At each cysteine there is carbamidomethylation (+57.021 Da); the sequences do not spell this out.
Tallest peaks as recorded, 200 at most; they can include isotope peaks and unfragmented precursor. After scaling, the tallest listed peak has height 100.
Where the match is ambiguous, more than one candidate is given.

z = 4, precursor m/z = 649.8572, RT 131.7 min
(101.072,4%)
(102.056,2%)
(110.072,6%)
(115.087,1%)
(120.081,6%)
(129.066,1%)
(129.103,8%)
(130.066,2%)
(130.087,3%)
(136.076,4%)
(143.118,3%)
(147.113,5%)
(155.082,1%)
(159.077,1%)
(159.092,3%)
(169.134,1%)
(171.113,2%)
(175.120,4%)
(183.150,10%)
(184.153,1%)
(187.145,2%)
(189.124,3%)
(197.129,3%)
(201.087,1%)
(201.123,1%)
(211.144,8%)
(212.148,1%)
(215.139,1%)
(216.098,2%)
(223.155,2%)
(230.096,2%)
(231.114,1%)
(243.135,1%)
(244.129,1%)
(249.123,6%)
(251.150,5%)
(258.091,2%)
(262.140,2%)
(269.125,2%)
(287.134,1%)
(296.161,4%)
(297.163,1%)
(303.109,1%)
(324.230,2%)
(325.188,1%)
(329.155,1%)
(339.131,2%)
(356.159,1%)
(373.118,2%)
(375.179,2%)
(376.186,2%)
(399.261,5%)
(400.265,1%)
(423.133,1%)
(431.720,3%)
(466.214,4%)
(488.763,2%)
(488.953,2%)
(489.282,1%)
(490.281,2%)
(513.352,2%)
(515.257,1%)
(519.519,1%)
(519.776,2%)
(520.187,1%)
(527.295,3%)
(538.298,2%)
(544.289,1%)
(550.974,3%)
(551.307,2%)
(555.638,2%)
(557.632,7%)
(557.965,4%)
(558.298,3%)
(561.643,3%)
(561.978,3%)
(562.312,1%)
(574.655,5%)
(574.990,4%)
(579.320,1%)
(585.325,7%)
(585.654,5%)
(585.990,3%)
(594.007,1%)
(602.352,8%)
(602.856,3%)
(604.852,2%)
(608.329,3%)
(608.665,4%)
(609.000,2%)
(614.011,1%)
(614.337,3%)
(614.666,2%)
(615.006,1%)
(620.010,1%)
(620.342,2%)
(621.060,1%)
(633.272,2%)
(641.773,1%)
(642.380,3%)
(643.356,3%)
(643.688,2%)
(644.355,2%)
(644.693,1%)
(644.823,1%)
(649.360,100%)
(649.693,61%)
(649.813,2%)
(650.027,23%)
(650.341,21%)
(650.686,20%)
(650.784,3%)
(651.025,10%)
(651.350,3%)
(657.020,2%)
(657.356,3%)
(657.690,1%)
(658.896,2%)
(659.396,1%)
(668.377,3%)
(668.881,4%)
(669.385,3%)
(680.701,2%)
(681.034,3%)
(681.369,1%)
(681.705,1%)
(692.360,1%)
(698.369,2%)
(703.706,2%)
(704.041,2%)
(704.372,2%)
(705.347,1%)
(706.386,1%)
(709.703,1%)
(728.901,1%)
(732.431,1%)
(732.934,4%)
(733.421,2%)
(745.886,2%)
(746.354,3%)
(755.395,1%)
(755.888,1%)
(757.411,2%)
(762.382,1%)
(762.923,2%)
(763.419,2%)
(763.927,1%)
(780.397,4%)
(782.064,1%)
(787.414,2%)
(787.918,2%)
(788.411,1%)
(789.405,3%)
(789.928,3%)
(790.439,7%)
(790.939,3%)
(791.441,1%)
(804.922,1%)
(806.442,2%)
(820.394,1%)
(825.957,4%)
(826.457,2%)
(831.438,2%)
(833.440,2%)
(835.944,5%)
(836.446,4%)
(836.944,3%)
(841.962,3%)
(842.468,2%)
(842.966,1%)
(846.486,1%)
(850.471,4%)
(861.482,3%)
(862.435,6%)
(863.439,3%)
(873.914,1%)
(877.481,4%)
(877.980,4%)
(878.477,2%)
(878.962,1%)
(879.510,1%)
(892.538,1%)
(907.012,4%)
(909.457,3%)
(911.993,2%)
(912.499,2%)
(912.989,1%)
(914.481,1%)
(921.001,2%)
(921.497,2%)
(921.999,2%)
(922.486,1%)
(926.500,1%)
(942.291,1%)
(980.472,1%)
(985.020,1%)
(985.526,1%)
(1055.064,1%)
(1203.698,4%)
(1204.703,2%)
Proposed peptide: RGDHPWIPKPVQISAASQASAPILG
ID confidence: high, 99%
Next best: none in contention
Modifications: none
Calculated mass: 2595.3922 Da
Mass error: +2.9 ppm
Share of listed intensity explained: 19%
Backbone bonds with an ion: 16 of 24
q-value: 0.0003
Source protein: Microtubule-associated protein 6 (MAP6, Q96JE9)
Location: 168-192
Protein's organism: Homo sapiens
Peptide ends: one end was not made by the enzyme
Fragment annotation:
585.33 b(16) 3+
862.44 b(7)
110.07 immonium H
399.26 y(4)
585.65 b(16) 3+ M+1
877.48 b(16) 2+
101.07 immonium Q
877.98 b(16) 2+ M+1
466.21 b(4)
189.12 y(2)
614.34 b(17) 3+
561.64 b(15) 3+
841.96 b(15) 2+
431.72 b(7) 2+
159.09 immonium W
657.36 b(18) 3+ M+1
561.98 b(15) 3+ M+1
681.03 b(19) 3+ M+1
585.99 b(16) 3+ M+2
863.44 b(7) M+1
921.00 b(17) 2+
911.99 b(17)-H2O 2+
614.67 b(17) 3+ M+1
657.02 b(18) 3+
763.42 b(13) 2+ M+1
921.50 b(17) 2+ M+1
375.18 b(6) 2+
680.70 b(19) 3+
912.50 b(17)-H2O 2+ M+1
762.92 b(13) 2+
171.11 y(2)-H2O
922.00 b(17) 2+ M+2
269.13 int. ASQ-H2O
878.48 b(16) 2+ M+2
842.47 b(15) 2+ M+1
324.23 int. PIL
806.44 b(14) 2+
325.19 int. PVQ
985.53 b(18) 2+ M+1
562.31 b(15) 3+ M+2
1055.06 b(20)-H2O 2+
763.93 b(13) 2+ M+2
706.39 b(12) 2+
400.27 y(4) M+1
615.01 b(17) 3+ M+2
657.69 b(18) 3+ M+2
681.71 b(19) 3+ M+3
329.16 b(3)
842.97 b(15) 2+ M+2
287.13 int. ASQ
681.37 b(19) 3+ M+2
985.02 b(18) 2+
709.70 b(20) 3+
544.29 b(9) 2+

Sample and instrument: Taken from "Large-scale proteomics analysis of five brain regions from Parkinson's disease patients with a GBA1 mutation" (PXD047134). The specimen is from Homo sapiens. Sample details: material: brain tissue; clinical group: idiopathic Parkinson's disease. Cleavage enzyme: trypsin. Measured on Q Exactive HF (HCD).